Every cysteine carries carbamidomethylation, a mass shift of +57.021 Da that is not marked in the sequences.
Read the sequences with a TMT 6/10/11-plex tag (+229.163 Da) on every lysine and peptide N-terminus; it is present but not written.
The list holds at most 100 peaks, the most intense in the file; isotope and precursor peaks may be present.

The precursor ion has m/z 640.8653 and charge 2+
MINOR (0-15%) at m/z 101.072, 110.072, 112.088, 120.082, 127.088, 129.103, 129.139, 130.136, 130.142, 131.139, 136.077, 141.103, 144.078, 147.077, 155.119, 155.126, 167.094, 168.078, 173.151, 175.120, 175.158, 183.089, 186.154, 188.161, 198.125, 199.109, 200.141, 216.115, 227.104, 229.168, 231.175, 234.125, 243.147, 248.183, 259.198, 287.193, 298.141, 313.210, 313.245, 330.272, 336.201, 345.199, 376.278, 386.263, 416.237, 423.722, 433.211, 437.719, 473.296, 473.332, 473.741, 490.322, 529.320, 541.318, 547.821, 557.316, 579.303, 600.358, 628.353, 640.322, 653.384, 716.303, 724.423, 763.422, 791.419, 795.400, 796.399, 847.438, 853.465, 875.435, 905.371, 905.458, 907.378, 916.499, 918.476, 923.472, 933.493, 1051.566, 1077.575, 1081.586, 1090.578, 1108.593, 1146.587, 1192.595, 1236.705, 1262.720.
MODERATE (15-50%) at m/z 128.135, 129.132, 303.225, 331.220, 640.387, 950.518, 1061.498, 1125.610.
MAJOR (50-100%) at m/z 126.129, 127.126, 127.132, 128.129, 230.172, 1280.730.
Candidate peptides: {"TPEAYNK": "99%"}
Mods: only the fixed ones; Monoisotopic mass: 1279.7178 Da; Source protein: Ysc84 actin-binding domain-containing protein (H16_A0495, Q0KEC6); Termini: one end was not made by the enzyme; Residues whose order the peaks leave open: none
Fragment matches:
y1: 376.28
y2: 490.32
y3: 653.38
y4: 724.42
y5: 853.47
y6: 950.52
b1: 331.22
b3: 557.32
b4: 628.35
b5: 791.42
b6: 905.46
y2-NH3: 473.30
y6-NH3: 933.49
a1: 303.23
a3: 529.32
a4: 600.36
a5: 763.42
parent: 1280.73
int(PEA): 298.14
imm Y: 136.08
whole tag: 230.17
reporter: 126.13
reporter: 127.13
reporter: 127.13
reporter: 128.13
reporter: 128.14
reporter: 129.13
reporter: 129.14
reporter: 130.14
reporter: 130.14
reporter: 131.14
whole tag 13C: 231.18

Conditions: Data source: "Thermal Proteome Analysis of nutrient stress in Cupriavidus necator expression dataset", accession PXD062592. Sample from Cupriavidus necator H16. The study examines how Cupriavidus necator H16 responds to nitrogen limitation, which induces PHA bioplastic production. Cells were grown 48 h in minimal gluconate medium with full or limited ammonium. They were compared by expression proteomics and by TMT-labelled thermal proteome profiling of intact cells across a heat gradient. Recorded for this sample: strain: H16; material: cells. Proteolysis was carried out with trypsin. Instrument used: Q Exactive. These are deconvoluted peaks, so an ion of higher charge, the precursor included, can appear at its 1+ m/z.